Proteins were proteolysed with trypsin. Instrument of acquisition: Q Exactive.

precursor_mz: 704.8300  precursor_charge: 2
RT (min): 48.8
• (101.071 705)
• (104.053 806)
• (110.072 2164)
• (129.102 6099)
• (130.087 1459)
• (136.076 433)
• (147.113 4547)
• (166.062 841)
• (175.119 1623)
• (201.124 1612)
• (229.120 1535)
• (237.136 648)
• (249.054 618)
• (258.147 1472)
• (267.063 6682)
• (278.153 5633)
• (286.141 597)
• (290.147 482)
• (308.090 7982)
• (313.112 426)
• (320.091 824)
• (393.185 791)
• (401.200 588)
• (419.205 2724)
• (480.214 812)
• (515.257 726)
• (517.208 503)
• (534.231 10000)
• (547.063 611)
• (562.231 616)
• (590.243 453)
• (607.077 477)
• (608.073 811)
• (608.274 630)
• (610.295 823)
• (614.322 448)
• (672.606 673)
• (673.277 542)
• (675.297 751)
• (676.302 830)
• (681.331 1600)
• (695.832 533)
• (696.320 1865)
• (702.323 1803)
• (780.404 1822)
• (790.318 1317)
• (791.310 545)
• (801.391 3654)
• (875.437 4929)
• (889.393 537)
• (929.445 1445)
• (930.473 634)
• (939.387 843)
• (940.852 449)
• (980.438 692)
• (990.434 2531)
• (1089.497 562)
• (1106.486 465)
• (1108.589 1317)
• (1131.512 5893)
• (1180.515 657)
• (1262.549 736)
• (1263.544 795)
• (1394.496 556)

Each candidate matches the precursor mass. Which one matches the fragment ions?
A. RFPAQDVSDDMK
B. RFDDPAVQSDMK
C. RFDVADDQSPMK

Answer B: RFDDPAVQSDMK. Matched b and y ions: 5 for A, 14 for B and 5 for C.

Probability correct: 99%
Fragment ions:
147.113  y1
278.153  y2
393.185  y3
480.214  y4
608.274  y5
875.437  y8
419.205  b3
534.231  b4
702.323  b6
801.391  b7
401.200  b7^2
929.445  b8
1131.512  b10
1262.549  b11
129.102  y1-H2O
130.087  y1-NH3
517.208  b4-NH3
695.832  precursor-H2O^2
696.320  precursor-NH3^2
101.071  immonium Q
104.053  immonium M
1263.544  b11 M+1